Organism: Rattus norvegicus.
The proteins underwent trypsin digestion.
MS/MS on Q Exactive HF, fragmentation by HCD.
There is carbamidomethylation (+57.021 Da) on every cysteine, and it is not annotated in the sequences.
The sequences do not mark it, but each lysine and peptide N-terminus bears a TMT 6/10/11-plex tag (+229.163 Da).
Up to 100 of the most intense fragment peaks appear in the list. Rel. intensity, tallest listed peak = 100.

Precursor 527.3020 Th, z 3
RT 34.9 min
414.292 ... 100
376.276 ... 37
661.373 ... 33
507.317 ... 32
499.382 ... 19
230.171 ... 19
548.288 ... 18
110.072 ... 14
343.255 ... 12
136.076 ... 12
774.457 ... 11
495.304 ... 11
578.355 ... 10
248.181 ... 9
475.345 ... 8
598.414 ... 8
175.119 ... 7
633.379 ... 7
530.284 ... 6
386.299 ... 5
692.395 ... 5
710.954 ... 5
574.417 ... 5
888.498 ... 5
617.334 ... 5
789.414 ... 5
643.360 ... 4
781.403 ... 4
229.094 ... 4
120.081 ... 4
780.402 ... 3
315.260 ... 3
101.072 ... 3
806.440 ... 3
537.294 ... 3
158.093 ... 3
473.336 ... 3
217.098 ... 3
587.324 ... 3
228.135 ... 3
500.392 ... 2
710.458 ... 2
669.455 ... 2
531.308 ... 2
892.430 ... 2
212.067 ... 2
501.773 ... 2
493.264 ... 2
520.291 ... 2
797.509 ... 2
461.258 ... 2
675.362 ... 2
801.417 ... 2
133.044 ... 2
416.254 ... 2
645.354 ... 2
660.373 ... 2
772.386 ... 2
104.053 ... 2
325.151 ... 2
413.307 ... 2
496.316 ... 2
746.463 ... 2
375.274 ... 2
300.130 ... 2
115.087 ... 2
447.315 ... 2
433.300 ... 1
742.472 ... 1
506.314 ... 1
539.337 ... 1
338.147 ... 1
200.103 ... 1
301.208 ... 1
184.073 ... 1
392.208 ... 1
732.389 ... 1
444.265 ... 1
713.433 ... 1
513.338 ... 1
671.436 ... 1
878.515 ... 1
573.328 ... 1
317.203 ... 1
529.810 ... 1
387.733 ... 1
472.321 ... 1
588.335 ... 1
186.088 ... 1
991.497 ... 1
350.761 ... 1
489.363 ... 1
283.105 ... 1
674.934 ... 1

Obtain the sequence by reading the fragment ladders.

The neutral mass of the precursor (m/z 527.3020, 3+) is 1578.884 Da.

y ladder, read from the C-terminal end, beginning with water plus a proton (19.018):
y1 376.276: +357.258 = K(+229.16)
y2 507.317: +131.041 = M
y3 578.355: +71.038 = A
y4 692.395: +114.040 = N
y5 806.440: +114.045 = N
Final y -> MH+: 773.45 = a gap that this step does not resolve

For the b series, read from the N-terminus and start from a proton (1.007):
b1 317.203: +316.196 = S with the terminal +229.16
b3 461.258: +144.055 = a gap that may be G + S (this step gives no order)
b4 548.288: +87.030 = S
b5 661.373: +113.085 = L/I
b6 774.457: +113.084 = L/I
b7 888.498: +114.041 = N

Partial sequence: S<gap 144.055>SLLNNAMK. Leu and Ile weigh the same, so both are written L.

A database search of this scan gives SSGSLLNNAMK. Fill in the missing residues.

144.055 Da is SG, whose residues add up to 144.053.
Calculated mass 1578.881 Da; observed 1578.884 Da.

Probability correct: 99%
Fragment matches: 376.276 y1 +K; 507.317 y2 +M; 578.355 y3 +A; 692.395 y4 +N; 806.440 y5 +N; 317.203 b1 +S; 461.258 b3 +SG; 548.288 b4 +S; 661.373 b5 +L; 774.457 b6 +L; 888.498 b7 +N; 789.414 y5-NH3; 530.284 b4-H2O; 643.360 b5-H2O; 520.291 a4; 633.379 a5; 746.463 a6; 300.130 NNA internal; 104.053 imm(M); 230.171 whole tag